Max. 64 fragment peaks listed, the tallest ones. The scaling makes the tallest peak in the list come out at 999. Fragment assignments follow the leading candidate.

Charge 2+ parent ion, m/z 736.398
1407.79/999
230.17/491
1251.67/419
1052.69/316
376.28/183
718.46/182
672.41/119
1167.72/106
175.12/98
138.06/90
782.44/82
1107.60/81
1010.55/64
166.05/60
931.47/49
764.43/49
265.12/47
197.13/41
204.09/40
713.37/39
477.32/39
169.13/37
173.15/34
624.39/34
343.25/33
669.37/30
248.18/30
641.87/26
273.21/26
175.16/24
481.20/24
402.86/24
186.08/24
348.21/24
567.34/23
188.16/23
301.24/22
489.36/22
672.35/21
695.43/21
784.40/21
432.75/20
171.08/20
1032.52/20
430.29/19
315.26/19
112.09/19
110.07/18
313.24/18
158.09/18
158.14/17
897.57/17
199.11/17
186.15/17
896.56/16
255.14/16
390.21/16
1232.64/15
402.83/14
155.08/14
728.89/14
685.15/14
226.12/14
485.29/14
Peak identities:
230.17	whole tag
376.28	y_1+
477.32	y_2+
624.39	y_3+
641.87	y_7++
695.43	y_4+
713.37	b_4-CH4SO+
784.40	b_5-CH4SO+
931.47	b_6-CH4SO+
1032.52	b_7-CH4SO+
1052.69	y_5+
1167.72	y_6+
Ranked matches:
1) [+42.0106]-M[+15.9949]DDK[+229.1629]AFTK[+229.1629] (99%)
Elemental formula: C59[13C]8H108N12[15N]2O20S
Intensity explained: 30%
Cleavages seen: 7 of 7
Protein match: Serine/threonine-protein phosphatase 2A catalytic subunit beta isoform (PPP2CB, P62714)
Residues whose order the peaks leave open: none

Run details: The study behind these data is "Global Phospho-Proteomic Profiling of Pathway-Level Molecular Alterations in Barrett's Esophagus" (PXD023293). Sample species: Homo sapiens. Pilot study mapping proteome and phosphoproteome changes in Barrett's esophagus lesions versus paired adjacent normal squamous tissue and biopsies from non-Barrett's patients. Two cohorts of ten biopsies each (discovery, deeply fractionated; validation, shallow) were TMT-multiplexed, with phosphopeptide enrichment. Conditions of this sample: material: esophageal biopsy; multiplexed: Barrett's esophagus, paired adjacent normal and non-Barrett's control biopsies. Enzyme: trypsin. Tandem mass spectra were obtained on Q Exactive HF-X. Note that fragments of known charge are reported as if singly charged.